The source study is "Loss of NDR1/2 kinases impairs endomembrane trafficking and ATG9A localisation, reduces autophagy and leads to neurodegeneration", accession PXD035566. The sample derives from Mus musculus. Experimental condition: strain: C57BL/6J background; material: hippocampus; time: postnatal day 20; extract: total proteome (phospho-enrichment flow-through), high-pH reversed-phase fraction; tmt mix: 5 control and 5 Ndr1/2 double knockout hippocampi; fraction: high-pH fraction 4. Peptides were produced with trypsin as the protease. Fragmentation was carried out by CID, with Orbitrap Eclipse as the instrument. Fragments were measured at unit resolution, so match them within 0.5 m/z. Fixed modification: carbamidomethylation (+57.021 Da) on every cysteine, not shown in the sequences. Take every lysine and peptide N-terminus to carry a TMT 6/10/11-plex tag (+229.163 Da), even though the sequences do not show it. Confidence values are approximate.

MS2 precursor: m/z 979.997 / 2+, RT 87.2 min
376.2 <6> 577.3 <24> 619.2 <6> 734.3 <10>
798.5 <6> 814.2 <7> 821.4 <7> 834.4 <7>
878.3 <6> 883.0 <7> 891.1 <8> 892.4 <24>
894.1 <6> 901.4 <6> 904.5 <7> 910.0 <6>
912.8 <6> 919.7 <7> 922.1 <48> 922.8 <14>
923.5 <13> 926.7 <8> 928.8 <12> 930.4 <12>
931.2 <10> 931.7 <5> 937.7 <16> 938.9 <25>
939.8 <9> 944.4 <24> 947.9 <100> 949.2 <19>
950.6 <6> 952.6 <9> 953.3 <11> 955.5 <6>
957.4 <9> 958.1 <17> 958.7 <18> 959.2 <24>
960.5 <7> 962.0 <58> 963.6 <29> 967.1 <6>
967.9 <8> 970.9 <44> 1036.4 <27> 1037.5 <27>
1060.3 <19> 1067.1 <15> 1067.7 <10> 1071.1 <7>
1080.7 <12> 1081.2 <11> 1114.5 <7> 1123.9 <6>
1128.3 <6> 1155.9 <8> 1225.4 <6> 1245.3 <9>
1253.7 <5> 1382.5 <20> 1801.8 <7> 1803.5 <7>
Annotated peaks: 376.2 y1 +K | 577.3 y3 +SN | 892.4 y6 +SLD | 1225.4 y9 +SMD | 734.3 b5 | 821.4 b6 +S | 952.6 b7 +M | 1067.7 b8 +D | 1382.5 b11 +SLD | 970.9 prec-18^2
Rank 1: GGLYNSMDSLDSNK
Match probability: 90%
Formula: C77[13C]8H137N19[15N]2O29S
Intensity explained: 17%
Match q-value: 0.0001
Organism: Mus musculus
Measured neutral mass: 1957.979 Da
Order not fixed by the main ion series: G1-N5, S9-D11, S12-N13